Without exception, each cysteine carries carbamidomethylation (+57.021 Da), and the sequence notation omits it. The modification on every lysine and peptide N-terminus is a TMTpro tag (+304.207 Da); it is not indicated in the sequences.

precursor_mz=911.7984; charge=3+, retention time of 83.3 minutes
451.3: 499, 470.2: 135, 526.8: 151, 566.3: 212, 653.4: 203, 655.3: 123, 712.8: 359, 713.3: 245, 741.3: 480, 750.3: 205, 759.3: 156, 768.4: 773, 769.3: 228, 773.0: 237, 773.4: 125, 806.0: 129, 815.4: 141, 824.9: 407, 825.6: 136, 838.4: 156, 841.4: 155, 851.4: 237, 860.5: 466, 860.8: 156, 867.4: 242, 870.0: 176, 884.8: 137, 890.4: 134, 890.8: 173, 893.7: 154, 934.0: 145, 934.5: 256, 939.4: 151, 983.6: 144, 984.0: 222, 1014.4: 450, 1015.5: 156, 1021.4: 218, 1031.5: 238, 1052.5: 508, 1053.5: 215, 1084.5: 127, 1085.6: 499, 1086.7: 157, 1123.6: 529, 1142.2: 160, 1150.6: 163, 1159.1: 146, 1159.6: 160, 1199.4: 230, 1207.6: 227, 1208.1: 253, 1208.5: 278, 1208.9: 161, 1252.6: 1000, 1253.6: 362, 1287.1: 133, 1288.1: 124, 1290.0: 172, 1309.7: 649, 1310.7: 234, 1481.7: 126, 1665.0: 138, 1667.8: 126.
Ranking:
#1 ASFEAELAEGPELAM[Oxidation]VDSDK	confident, 99%
Modifications: oxidation on M15
Chemical formula: C106[13C]14H191N23[15N]4O42S
Theoretical neutral mass: 2732.3712 Da
Backbone bonds with an ion: 12 of 19
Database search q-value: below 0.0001
Measured neutral mass: 2732.373 Da
Order not shown by the fragments: A1-E6, P11-L13
Fragment assignments: {"y1": 451.3, "y2": 566.3, "y3": 653.4, "b10^2+": 655.3, "y10^2+": 712.8, "y11^2+": 741.3, "y4-H2O": 750.3, "y4": 768.4, "y4 iso1": 769.3, "y12^2+": 806.0, "b13^2+": 824.9, "y13^2+": 841.4, "b14-H2O^2+": 851.4, "b14^2+": 860.5, "y5": 867.4, "b15^2+": 934.0, "b6": 939.4, "b16^2+": 983.6, "y6": 1014.4, "y6 iso1": 1015.5, "b7": 1052.5, "b7 iso1": 1053.5, "b18^2+": 1084.5, "y7": 1085.6, "y7 iso1": 1086.7, "b8": 1123.6, "b19^2+": 1142.2, "b9": 1252.6, "b9 iso1": 1253.6, "b10": 1309.7, "y11": 1481.7}

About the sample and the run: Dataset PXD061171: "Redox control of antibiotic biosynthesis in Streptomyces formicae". Source species: Streptomyces formicae. Sample details: material: whole-cell biomass; medium: SFM agar; time: 5 days growth. Digestion: trypsin. Instrument: Orbitrap Eclipse; fragmentation: CID. MS2 resolution: low (0.5 m/z tolerance).